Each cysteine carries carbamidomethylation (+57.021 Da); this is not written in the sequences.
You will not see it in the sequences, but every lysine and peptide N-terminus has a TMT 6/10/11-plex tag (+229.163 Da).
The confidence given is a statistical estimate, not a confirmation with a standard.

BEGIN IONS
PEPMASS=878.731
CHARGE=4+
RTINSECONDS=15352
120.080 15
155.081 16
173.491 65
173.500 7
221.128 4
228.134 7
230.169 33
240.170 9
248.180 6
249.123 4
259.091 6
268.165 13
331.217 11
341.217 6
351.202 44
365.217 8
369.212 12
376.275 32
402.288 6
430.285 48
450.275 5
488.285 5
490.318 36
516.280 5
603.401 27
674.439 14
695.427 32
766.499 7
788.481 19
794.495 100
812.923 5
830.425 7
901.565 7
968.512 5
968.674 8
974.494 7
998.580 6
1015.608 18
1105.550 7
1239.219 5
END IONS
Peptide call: TVPPAVPGITFLSGGQSEEEASINLNAINK
ID confidence: 0.90
Mods: only the fixed ones | Molecular formula: C150[13C]8H257N37[15N]2O50 | Cleavages seen: 11 of 29 | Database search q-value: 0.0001 | Neutral mass: 3510.895 Da
Matched peaks: 120.080 = imm F; 155.081 = PG internal; 221.128 = TF-CO internal; 228.134 = IN internal; 230.169 = cleaved tag; 249.123 = TF internal; 259.091 = EE internal; 268.165 = PAV internal; 331.217 = b1; 341.217 = INL internal; 365.217 = VPPA internal; 369.212 = PGIT internal; 376.275 = y1; 402.288 = a2; 430.285 = b2; 490.318 = y2; 516.280 = PGITF internal; 603.401 = y3; 674.439 = y4; 695.427 = b5; 766.499 = a6; 788.481 = y5; 794.495 = b6; 901.565 = y6; 998.580 = y7-NH3; 1015.608 = y7

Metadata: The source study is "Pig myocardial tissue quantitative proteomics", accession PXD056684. Sample from Sus scrofa domesticus. Myocardial proteins were digested with trypsin on 30K filters and labelled with TMT10plex. Peptides were separated on a 50 cm C18 nano-column with a 300 min gradient and analysed on an Orbitrap Fusion by DDA with HCD fragmentation. Sample conditions: strain: Large White; material: myocardial tissue. Proteins were digested with trypsin. Instrument = Orbitrap Fusion; fragmentation = HCD.